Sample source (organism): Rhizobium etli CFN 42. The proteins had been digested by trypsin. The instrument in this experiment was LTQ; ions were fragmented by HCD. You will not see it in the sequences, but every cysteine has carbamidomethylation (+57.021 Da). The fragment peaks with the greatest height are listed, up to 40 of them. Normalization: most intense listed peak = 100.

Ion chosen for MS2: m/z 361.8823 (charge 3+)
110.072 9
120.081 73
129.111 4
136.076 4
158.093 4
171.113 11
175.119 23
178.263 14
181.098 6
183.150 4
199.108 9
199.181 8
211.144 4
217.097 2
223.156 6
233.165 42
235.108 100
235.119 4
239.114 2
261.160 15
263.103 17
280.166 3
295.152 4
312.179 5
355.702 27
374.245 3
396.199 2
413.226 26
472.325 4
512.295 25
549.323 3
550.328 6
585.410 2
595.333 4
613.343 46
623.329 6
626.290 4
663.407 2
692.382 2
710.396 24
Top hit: FILPTVTHR [0.99]
Theoretical neutral mass: 1082.6237 Da; Explained intensity: 66%; Protein match: Lipid-A-disaccharide synthase (lpxB, Q2K8X5); Location: 228-236; Species: Rhizobium etli; Neutral mass: 1082.625 Da
Marked peaks: 110.072 Imm-H; 120.081 Imm-F; 158.093 y1-NH3+; 171.113 PT-CO internal; 175.119 y1+; 181.098 PT-H2O internal; 183.150 LP-CO internal; 199.108 PT internal; 211.144 LP internal; 233.165 a2+; 239.114 TH internal; 261.160 b2+; 295.152 y2-NH3+; 312.179 y2+; 355.702 y6++; 374.245 b3+; 396.199 y3-NH3+; 413.226 y3+; 512.295 y4+; 595.333 y5-H2O+; 613.343 y5+; 692.382 y6-H2O+; 710.396 y6+